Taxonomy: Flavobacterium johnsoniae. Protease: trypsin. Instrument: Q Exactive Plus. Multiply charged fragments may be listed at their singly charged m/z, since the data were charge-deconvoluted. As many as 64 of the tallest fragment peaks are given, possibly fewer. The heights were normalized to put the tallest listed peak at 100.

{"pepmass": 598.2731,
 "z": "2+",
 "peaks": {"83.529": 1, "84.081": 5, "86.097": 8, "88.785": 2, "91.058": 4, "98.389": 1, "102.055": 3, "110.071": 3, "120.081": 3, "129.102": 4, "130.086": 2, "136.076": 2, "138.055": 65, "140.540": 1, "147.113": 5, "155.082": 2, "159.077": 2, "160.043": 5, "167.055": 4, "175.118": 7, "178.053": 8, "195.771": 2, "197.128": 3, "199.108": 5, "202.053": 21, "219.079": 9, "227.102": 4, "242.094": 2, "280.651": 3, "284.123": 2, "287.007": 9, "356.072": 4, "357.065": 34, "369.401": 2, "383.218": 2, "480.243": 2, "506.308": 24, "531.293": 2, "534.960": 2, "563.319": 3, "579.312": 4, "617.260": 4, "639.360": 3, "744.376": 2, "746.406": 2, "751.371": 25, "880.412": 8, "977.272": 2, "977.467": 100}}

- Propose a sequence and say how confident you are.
  AM[Oxidation]PEGYVQER
ID confidence: confident

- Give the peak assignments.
  immonium E = 102.06; immonium Y = 136.08; b2-CH4SO = 155.08; y1 = 175.12; b2 = 219.08; int. PEG = 284.12; y6 = 751.37; y7 = 880.41; y8 = 977.47

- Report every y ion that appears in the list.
  y1, y6, y7 and y8.